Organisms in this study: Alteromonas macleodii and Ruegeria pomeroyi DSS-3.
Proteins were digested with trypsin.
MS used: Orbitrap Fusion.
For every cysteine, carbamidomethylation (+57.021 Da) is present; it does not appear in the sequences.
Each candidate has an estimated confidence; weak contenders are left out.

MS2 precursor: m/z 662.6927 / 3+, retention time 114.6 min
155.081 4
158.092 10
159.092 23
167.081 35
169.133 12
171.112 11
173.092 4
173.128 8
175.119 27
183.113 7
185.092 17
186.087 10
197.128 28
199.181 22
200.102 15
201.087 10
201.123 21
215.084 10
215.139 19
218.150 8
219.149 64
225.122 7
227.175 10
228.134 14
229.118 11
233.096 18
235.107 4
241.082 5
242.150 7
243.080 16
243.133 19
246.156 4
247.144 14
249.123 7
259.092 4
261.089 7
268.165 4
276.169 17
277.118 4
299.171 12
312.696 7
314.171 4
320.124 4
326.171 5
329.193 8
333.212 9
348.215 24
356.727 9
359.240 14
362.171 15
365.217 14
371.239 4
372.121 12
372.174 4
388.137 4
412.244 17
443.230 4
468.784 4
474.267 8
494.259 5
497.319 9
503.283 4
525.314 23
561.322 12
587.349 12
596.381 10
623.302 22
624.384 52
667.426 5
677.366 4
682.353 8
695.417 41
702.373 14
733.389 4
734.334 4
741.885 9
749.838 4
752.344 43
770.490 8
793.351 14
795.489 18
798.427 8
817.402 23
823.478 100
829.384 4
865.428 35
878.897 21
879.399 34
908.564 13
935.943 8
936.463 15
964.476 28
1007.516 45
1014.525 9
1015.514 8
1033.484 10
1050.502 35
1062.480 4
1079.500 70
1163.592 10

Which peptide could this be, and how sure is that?
- ATRPVVAQINALEEEFAK (0.99)

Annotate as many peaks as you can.
218.150 → y2+ +AK
365.217 → y3+ +F
183.113 → y3++
494.259 → y4+ +E
623.302 → y5+ +E
752.344 → y6+ +E
865.428 → y7+ +L
936.463 → y8+ +A
1050.502 → y9+ +N
1163.592 → y10+ +I
173.092 → b2+ +AT
329.193 → b3+ +R
525.314 → b5+ +PV
624.384 → b6+ +V
312.696 → b6++
695.417 → b7+ +A
348.215 → b7++
823.478 → b8+ +Q
412.244 → b8++
468.784 → b9++ +I
561.322 → b11++ +NA
201.123 → y2-NH3+
734.334 → y6-H2O+
1033.484 → y9-NH3+
155.081 → b2-H2O+
497.319 → a5+
667.426 → a7+
299.171 → VAQ internal
314.171 → ALE internal
372.174 → LEE internal
388.137 → EEE internal
Probably mixed in: FVDFDDLDALR/2 at m/z 663.32, with y1+ 175.119, b2+ 247.144, y3+ 359.240, b3+ 362.171, y4+ 474.267, y5+ 587.349, y6+ 702.373, y7+ 817.402, y8+ 964.476, y9+ 1079.500